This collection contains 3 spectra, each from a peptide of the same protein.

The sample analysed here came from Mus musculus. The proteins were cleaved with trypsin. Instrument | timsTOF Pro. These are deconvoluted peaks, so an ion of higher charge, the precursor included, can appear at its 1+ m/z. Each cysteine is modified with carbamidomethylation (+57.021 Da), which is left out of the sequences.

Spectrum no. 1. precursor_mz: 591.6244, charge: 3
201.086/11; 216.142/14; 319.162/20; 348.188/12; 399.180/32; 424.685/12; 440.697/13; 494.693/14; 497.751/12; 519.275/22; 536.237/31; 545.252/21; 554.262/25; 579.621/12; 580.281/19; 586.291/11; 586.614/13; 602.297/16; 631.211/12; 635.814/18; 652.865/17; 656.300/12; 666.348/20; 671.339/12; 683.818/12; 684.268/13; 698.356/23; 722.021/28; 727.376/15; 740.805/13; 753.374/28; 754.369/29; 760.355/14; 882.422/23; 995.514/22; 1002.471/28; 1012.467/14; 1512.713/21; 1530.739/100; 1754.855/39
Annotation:
| m/z | ion |
|---|---|
| 319.162 | y3 +GDK |
| 519.275 | y5 +LS |
| 666.348 | y6 +F |
| 753.374 | y7 +S |
| 882.422 | y8 +E |
| 995.514 | y9 +L |
| 1530.739 | y13 |
| 554.262 | b9++ |
| 683.818 | y12-NH3++ |
| 1512.713 | y13-H2O |
| 760.355 | b6-H2O |
| 1002.471 | b8-H2O |
| 545.252 | b9-H2O++ |
| 399.180 | internal FNH |
| 536.237 | internal FNHH |
Best hit: EIFNHHLESFLSGDK - 99%

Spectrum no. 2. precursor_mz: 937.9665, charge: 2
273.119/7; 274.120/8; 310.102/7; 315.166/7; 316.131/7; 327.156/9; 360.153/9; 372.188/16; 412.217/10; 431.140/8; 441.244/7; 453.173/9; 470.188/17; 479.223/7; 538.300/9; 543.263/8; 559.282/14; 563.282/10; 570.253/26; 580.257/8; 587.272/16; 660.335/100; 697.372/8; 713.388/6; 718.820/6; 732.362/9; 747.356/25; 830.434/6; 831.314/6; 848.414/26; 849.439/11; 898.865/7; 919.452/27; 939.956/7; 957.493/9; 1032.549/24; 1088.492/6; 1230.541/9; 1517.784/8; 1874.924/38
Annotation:
| m/z | ion |
|---|---|
| 563.282 | y5 |
| 660.335 | y6 +P |
| 747.356 | y7 +S |
| 848.414 | y8 +T |
| 919.452 | y9 +A |
| 1032.549 | y10 +L |
| 830.434 | y16++ |
| 273.119 | b3 +SQG |
| 360.153 | b4 +S |
| 587.272 | b6 +QV |
| 570.253 | b6-NH3 |
| 559.282 | a6 |
| 1874.924 | precursor |
| 315.166 | internal SQV |
| 372.188 | internal GSQV |
| 441.244 | internal QQLA |
Best hit: SQGSQVQQLATSPPTSMK - 99%

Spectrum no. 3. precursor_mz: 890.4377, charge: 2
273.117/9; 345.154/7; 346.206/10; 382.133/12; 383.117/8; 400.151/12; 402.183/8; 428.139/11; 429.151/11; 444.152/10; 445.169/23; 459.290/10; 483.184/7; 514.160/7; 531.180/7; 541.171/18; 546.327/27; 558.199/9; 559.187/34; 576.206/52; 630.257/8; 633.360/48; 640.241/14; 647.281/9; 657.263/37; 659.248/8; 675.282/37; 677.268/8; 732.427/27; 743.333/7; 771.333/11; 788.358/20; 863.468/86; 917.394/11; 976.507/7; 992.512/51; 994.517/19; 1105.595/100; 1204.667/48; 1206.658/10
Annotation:
| m/z | ion |
|---|---|
| 346.206 | y3 +AQK |
| 459.290 | y4 +L |
| 546.327 | y5 +S |
| 633.360 | y6 +S |
| 732.427 | y7 +V |
| 863.468 | y8 +M |
| 992.512 | y9 +E |
| 1105.595 | y10 +I |
| 1204.667 | y11 +V |
| 445.169 | b5 |
| 576.206 | b6 +M |
| 675.282 | b7 +V |
| 788.358 | b8 +I |
| 917.394 | b9 +E |
| 428.139 | b5-NH3 |
| 558.199 | b6-H2O |
| 559.187 | b6-NH3 |
| 657.263 | b7-H2O |
| 771.333 | b8-NH3 |
| 647.281 | a7 |
| 402.183 | internal GNMV |
Best hit: DGTGNMVIEMVSSLAQK - 99%

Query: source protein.
Fibrous sheath-interacting protein 2 (Fsip2, A2ARZ3).